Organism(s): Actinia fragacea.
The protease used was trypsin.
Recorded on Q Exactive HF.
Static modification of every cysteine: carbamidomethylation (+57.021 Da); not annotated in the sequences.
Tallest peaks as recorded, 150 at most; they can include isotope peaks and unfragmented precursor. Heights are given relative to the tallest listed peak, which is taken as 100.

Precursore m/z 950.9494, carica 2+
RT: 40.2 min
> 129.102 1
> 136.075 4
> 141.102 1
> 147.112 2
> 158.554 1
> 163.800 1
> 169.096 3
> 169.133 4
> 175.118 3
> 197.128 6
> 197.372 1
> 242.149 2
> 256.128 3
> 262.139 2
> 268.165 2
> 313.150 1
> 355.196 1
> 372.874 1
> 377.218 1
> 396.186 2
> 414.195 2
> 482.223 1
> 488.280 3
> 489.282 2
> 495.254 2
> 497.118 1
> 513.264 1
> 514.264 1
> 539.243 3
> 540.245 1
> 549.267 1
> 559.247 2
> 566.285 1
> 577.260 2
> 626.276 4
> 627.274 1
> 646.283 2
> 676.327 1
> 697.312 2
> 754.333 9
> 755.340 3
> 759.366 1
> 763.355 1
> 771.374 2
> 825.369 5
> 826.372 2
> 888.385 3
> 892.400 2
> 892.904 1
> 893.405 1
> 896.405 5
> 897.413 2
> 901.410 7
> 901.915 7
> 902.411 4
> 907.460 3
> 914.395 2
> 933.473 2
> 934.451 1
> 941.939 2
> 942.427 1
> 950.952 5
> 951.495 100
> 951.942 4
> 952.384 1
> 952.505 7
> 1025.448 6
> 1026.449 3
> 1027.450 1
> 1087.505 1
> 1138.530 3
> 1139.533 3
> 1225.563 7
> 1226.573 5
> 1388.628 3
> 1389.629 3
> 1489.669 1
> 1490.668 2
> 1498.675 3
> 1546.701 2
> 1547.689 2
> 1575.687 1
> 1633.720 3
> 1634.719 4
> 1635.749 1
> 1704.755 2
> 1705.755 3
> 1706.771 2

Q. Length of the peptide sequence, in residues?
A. The peptide is 20 residues long.

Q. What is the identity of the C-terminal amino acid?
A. Lysine (K)

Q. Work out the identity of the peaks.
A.
  147.11 y1 +K
  262.14 y2 +D
  482.22 y4 +GY
  539.24 y5 +G
  626.28 y6 +S
  697.31 y7 +A
  754.33 y8 +G
  825.37 y9 +A
  896.41 y10 +A
  1025.45 y11 +E
  1138.53 y12 +I
  1225.56 y13 +S
  1388.63 y14 +Y
  1489.67 y15 +T
  1546.70 y16 +G
  1633.72 y17 +S
  1704.76 y18 +A
  901.41 y19^2 +P
  197.13 b2 +VP
  268.17 b3 +A
  355.20 b4 +S
  513.26 b6 +GT
  676.33 b7 +Y
  763.36 b8 +S
  129.10 y1-H2O
  892.40 y19-H2O^2
  495.25 b6-H2O
  169.13 a2
  941.94 prec-H2O^2
  942.43 prec-NH3^2
  141.10 internal PA-CO
  169.10 internal PA
  256.13 internal PAS
  313.15 internal PASG
  414.20 internal PASGT
  577.26 internal PASGTY
  136.08 imm(Y)
  540.25 y5 iso1
  627.27 y6 iso1
  755.34 y8 iso1
  826.37 y9 iso1
  892.90 y19-H2O^2 iso1
  893.41 y19-H2O^2 iso2
  897.41 y10 iso1
  901.92 y19^2 iso1
  902.41 y19^2 iso2
  1026.45 y11 iso1
  1027.45 y11 iso2
  1139.53 y12 iso1
  1226.57 y13 iso1
  1389.63 y14 iso1
  1490.67 y15 iso1
  1634.72 y17 iso1
  1705.76 y18 iso1
  1706.77 y18 iso2

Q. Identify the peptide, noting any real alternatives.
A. VPASGTYSIEAAGASGGYDK [very high, 99%]

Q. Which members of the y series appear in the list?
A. y1, y2, y4, y5, y6, y7, y8, y9, y10, y11, y12, y13, y14, y15, y16, y17, y18 and y19.

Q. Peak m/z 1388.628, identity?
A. At m/z 1388.628 the ion is y14, which denotes the last 14 residues (YSIEAAGASGGYDK), charge 1+.

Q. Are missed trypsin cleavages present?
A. Count: 0.

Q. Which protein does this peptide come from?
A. Uncharacterized protein LOC116295397 (LOC116295397, A0A6P8HUT3, Actinia tenebrosa), residues 292 to 311.